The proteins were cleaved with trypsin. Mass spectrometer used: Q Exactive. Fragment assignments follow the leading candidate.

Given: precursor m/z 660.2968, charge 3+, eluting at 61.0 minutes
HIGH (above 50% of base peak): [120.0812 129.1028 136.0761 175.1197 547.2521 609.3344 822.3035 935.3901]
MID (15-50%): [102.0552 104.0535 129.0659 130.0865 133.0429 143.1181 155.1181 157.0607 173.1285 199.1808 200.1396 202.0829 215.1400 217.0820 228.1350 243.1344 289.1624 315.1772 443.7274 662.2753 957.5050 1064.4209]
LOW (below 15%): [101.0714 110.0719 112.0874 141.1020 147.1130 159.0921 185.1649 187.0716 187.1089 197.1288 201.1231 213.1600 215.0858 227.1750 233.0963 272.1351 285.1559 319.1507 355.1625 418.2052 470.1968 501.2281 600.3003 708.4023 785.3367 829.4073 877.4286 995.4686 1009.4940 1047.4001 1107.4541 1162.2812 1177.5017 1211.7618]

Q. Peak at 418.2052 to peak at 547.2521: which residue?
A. The peaks are 129.0469 apart, matching glutamate (E) with residue mass 129.0426.

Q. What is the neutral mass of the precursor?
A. By the relation M = (m/z − 1.00728) × 3, M is 1977.869 Da.

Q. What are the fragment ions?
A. y1 = 175.1197; y2 = 289.1624; y3 = 418.2052; y4 = 547.2521; y5 = 662.2753; y6 = 822.3035; y7 = 935.3901; y8 = 1064.4209; y9 = 1177.5017; b2 = 202.0829; y2-NH3 = 272.1351; y8-NH3 = 1047.4001; b8-NH3 = 785.3367; immonium E = 102.0552; immonium R-NH3 = 112.0874; immonium C(cam) = 133.0429

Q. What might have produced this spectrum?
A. NSDGIDSLIEIC(cam)DEENR
P(correct): 0.99
Close rivals: none found
Likely interfering peptide: TDVNAVVITGDDAVSIYAR (3+), giving b2 = 217.0820; b5 = 501.2281; b6 = 600.3003; y5 = 609.3344; y6 = 708.4023; y9 = 1009.4940